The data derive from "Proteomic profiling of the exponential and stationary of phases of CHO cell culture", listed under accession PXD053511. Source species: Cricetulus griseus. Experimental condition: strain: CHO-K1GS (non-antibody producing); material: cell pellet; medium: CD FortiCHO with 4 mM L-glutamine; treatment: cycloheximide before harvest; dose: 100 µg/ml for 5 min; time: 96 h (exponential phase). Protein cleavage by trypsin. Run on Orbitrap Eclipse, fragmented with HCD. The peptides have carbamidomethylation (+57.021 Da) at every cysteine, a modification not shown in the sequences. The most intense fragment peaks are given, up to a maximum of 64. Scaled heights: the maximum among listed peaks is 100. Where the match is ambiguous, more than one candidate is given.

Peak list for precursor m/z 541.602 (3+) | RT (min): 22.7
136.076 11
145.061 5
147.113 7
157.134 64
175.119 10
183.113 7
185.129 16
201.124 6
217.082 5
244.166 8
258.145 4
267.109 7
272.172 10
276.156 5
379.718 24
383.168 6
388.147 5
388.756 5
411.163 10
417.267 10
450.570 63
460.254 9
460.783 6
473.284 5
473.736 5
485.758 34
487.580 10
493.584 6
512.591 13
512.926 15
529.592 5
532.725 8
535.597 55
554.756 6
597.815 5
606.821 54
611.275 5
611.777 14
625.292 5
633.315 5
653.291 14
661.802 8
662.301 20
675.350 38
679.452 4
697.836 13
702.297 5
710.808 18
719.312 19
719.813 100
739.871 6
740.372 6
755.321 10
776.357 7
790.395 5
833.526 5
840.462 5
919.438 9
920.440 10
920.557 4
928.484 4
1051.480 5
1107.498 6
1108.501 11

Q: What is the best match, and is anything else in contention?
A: SGEHEIPDREGLQR
Probability correct: 0.99

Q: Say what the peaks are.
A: {"y11^3": 450.570, "p-H2O^3": 535.597, "y10^2": 606.821, "y11^2": 675.350, "y8^2": 485.758, "y6^2": 379.718, "y13^3 M+1": 512.926, "b6": 653.291, "y13^3": 512.591, "y1": 175.119, "b4": 411.163, "y12^2 M+1": 740.372, "a4": 383.168, "y12^2": 739.871, "y12^3": 493.584, "a6": 625.292, "y10-H2O^2": 597.815, "y4": 473.284, "b2": 145.061}